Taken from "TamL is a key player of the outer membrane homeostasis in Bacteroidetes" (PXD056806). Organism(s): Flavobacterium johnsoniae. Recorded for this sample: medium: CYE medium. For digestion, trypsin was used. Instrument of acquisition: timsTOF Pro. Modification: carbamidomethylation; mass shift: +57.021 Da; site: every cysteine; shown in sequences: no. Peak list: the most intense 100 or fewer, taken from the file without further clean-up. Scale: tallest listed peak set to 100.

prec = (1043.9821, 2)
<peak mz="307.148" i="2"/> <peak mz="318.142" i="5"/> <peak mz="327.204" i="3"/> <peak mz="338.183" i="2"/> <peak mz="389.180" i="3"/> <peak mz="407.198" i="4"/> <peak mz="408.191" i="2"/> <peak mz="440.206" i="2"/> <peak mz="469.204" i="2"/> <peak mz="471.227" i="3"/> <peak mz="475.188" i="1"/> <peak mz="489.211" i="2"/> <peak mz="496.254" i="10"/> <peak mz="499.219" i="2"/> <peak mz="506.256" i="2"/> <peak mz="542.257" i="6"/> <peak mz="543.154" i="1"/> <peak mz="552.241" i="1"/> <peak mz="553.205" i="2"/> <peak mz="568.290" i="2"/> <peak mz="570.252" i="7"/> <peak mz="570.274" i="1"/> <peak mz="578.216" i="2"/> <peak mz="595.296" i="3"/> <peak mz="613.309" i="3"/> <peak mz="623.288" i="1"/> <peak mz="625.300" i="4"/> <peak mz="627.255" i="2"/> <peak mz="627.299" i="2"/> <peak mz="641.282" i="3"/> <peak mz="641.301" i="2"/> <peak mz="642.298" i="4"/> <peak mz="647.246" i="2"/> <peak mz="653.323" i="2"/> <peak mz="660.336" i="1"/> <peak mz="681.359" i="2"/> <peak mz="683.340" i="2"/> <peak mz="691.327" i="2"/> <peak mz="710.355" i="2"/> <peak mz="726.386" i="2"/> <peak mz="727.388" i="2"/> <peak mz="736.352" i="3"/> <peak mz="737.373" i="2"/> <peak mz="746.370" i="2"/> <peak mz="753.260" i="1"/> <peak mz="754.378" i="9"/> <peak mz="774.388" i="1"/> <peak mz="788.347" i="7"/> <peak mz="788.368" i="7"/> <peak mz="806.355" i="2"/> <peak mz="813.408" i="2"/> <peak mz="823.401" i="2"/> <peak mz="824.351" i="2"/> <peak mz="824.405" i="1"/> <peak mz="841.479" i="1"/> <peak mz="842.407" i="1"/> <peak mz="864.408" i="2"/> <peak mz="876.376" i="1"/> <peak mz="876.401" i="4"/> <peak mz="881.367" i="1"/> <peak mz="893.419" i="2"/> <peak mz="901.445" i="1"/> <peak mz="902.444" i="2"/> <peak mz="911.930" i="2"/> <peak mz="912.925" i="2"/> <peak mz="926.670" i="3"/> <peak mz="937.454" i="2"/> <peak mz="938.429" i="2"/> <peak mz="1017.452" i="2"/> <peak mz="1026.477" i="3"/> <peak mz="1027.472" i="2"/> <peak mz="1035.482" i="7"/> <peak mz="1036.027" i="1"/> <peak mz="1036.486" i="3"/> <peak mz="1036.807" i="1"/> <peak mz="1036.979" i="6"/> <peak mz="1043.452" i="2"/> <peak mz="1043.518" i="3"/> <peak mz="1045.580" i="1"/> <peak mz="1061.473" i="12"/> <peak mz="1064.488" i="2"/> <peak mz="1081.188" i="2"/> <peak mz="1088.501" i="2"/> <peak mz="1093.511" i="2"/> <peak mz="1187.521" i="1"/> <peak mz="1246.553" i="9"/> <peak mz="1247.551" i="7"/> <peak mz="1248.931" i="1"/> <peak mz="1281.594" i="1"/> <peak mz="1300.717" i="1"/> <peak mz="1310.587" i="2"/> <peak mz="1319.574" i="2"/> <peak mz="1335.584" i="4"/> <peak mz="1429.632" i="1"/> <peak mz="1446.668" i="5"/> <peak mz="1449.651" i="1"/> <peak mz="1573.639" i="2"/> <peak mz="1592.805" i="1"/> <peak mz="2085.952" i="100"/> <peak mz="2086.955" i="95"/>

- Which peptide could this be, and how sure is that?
  YTAYAALSNACLYEGTYR (prob. 99%)

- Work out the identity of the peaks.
  2086.955: parent, 1061.473: y8, 496.254: y4, 1246.553: y10, 754.378: b7, 570.252: b5, 1247.551: y10 13C, 1035.482: parent-NH3++, 788.347: y6, 542.257: a5, 1446.668: y12, 318.142: b3-H2O, 876.401: y15++, 625.300: y5, 1026.477: b10, 471.227: a4, 736.352: b7-H2O, 911.930: y16++, 726.386: a7, 338.183: y2, 938.429: b9-NH3, 823.401: b8-H2O, 937.454: b9-H2O, 1027.472: b10 13C, 641.301: b6, 902.444: y7 13C, 499.219: b4, 901.445: y7, 824.405: b8-H2O 13C, 1281.594: b12-H2O, 1429.632: y12-NH3, 623.288: b6-H2O, 552.241: b5-H2O

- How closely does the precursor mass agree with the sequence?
  The theoretical value, m/z 1043.9806, yields a relative error of +1.5 ppm.

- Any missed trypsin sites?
  No missed cleavages.

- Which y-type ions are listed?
  y2, y4, y5, y6, y7, y8, y10, y12, y15 and y16.

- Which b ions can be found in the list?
  b4, b5, b6, b7 and b10.